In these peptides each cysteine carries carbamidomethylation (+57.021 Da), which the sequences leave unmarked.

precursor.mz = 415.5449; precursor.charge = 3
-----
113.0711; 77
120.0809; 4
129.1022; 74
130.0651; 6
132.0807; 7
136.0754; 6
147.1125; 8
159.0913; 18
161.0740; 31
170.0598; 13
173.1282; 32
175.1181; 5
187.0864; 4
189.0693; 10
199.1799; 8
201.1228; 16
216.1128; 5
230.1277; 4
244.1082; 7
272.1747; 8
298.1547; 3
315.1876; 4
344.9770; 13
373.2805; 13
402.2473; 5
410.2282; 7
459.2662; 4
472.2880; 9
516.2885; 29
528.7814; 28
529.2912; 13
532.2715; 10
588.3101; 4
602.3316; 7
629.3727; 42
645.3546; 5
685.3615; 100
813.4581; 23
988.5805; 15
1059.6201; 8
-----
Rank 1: GMGWKPGEGIGR, 99%
Elemental formula: C54H85N17O15S
Mass error: -0.2 ppm
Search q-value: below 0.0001
Species: Homo sapiens
What each peak is:
y1: 175.1181
y4: 402.2473
y6: 588.3101
y7: 685.3615
y8: 813.4581
y10²⁺: 528.7814
b2: 189.0693
a2: 161.0740
Imm-W: 159.0913

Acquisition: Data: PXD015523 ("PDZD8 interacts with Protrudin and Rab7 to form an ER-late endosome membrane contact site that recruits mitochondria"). Source organism: Homo sapiens. Sample details: strain: HCT116; material: cells; treatment: DSP crosslinking; extract: immunoprecipitation, on-bead tryptic digest. Digestion: trypsin. The instrument was Q Exactive Plus. These are deconvoluted peaks, so an ion of higher charge, the precursor included, can appear at its 1+ m/z.